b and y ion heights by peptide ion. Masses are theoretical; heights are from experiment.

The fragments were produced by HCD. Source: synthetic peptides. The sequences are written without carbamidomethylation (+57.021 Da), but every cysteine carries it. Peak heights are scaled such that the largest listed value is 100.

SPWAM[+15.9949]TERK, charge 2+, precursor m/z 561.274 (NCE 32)
(147.113;14) y1
(185.092;41) b2
(303.214;17) y2
(371.171;33) b3
(376.192;4) y6(2+)
(432.257;8) y3
(442.208;21) b4
(469.232;32) y7(2+)
(488.221;7) b8(2+)
(517.758;78) y8(2+)
(533.304;23) y4
(680.340;38) y5
(751.377;100) y6
(937.456;76) y7

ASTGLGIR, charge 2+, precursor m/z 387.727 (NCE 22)
(159.076;42) b2
(175.119;8) y1
(229.658;3) y4(2+)
(258.169;3) y5(2+)
(288.203;5) y2
(308.692;39) y6(2+)
(317.146;3) b4
(345.224;61) y3
(352.208;10) y7(2+)
(430.230;3) b5
(458.309;25) y4
(515.330;100) y5
(616.378;100) y6
(703.410;20) y7

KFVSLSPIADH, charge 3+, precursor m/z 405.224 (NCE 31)
(156.077;100) y1
(271.104;26) y2
(276.171;14) b2
(276.642;66) y5(2+)
(320.158;5) y6(2+)
(342.141;55) y3
(375.239;10) b3
(455.225;38) y4
(462.271;20) b4
(552.278;37) y5
(575.355;37) b5
(639.310;3) y6
(662.387;9) b6

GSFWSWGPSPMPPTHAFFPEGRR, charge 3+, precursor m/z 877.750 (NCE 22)
(175.119;3) y1
(292.129;3) b3
(381.206;5) y6(2+)
(478.208;6) b4
(558.789;4) y9(2+)
(565.241;9) b5
(706.365;23) y12(2+)
(751.320;9) b6
(808.341;8) b7
(820.412;20) y14(2+)
(862.388;7) b16(2+)
(863.928;6) y15(2+)
(912.454;85) y16(2+)
(940.965;100) y17(2+)
(1034.005;34) y18(2+)
(1077.521;33) y19(2+)
(1170.560;5) y20(2+)
(1220.519;4) b11

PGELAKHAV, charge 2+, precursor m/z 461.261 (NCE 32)
(118.086;20) y1
(155.081;78) b2
(189.123;29) y2
(284.124;91) b3
(326.182;100) y3
(367.203;19) b7(2+)
(397.208;30) b4
(402.722;54) b8(2+)
(412.735;15) y8(2+)
(454.277;23) y4
(468.245;21) b5
(525.314;39) y5
(596.340;14) b6
(638.398;31) y6
(733.399;5) b7
(767.441;19) y7
(824.462;94) y8

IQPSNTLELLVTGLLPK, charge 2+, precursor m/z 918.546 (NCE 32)
(147.113;9) y1
(242.150;53) b2
(244.166;100) y2
(357.250;25) y3
(470.334;3) y4
(527.355;20) y5
(628.403;34) y6
(641.325;3) b6
(727.471;36) y7
(754.409;2) b7
(797.974;37) y15(2+)
(840.555;38) y8
(953.639;40) y9
(996.536;3) b9
(1082.682;56) y10
(1195.766;32) y11
(1296.814;15) y12
(1410.857;14) y13
(1497.889;11) y14
(1594.941;71) y15

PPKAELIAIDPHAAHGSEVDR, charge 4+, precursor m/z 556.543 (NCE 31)
(175.119;12) y1
(195.113;1) b2
(318.689;7) b6(2+)
(323.208;3) b3
(360.172;4) y10(3+)
(375.231;4) b7(2+)
(389.214;4) y3
(392.523;39) y11(3+)
(394.245;1) b4
(400.188;4) y7(2+)
(410.750;3) b8(2+)
(430.866;3) y12(3+)
(468.560;2) y13(3+)
(471.225;9) y9(2+)
(492.239;4) y14(3+)
(518.257;3) y4
(523.287;6) b5
(524.805;5) b10(2+)
(539.755;29) y10(2+)
(588.281;100) y11(2+)
(605.289;6) y5
(636.372;23) b6
(645.795;15) y12(2+)
(662.310;14) y6
(702.337;13) y13(2+)
(709.371;3) y20(3+)
(712.898;2) b14(2+)
(737.855;27) y14(2+)
(749.456;11) b7
(794.397;4) y15(2+)
(799.369;10) y7
(820.493;17) b8
(870.406;10) y8
(933.577;2) b9
(941.444;12) y9
(1048.604;7) b10
(1078.502;2) y10
(1175.555;2) y11

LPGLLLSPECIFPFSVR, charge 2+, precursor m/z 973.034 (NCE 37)
(175.119;13) y1
(211.144;10) b2
(268.166;100) b3
(274.187;3) y2
(361.219;4) y3
(381.250;51) b4
(494.334;15) b5
(508.288;2) y4
(605.341;22) y5
(752.409;13) y6
(865.493;5) y7
(1025.524;14) y8
(1154.566;4) y9
(1251.619;59) y10
(1338.651;47) y11
(1451.735;30) y12
(1564.819;13) y13
(1734.925;5) y15